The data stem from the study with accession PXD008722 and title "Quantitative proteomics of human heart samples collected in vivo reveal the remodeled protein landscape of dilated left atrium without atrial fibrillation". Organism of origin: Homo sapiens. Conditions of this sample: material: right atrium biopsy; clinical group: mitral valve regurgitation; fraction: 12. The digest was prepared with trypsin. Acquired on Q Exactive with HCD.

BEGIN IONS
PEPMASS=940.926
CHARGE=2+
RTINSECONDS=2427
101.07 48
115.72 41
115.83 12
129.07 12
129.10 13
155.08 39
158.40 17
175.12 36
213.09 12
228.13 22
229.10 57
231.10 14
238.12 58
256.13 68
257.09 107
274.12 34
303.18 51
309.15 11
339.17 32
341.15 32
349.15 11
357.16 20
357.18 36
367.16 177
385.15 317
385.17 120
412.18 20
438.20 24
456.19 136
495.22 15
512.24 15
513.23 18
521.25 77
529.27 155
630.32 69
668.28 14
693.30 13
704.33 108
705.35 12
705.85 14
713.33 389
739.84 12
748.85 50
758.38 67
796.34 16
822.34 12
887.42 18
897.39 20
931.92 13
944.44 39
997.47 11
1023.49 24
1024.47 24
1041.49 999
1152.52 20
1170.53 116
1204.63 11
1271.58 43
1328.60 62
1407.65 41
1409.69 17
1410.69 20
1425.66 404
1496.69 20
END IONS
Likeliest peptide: C[Pyro-carbamidomethyl]LQAPGTEPGEQTPEGAR
Confidence in the match: 75%
Neutral mass: 1879.837 Da
Annotation: 1041.49: y10 | 1425.66: y14 | 713.33: y14^2 | 385.15: b3 | 529.27: y5 | 456.19: b4 | 385.17: internal-PGTE | 1170.53: y11 | 704.33: y14-18^2 | 257.09: b2 | 521.25: y10^2 | 630.32: y6 | 256.13: internal-PGT | 758.38: y7 | 1328.60: y13 | 238.12: internal-PGT-18 | 229.10: a2 | 303.18: y3 | 748.85: y15^2 | 101.07: immonium Q | 1271.58: y12 | 1407.65: y14-18 | 155.08: internal-PG | 944.44: y9 | 175.12: y1 | 1023.49: y10-18 | 1024.47: y10-17 | 412.18: internal-PGEQ | 357.16: a3 | 1496.69: y15 | 1152.52: y11-18 | 887.42: y8 | 513.23: internal-PGEQT | 512.24: y5-17 | 231.10: internal-TE | 693.30: b7-18 | 931.92: p-18^2 | 129.07: internal-GA | 739.84: y15-18^2 | 213.09: internal-TE-18 | 822.34: b8-18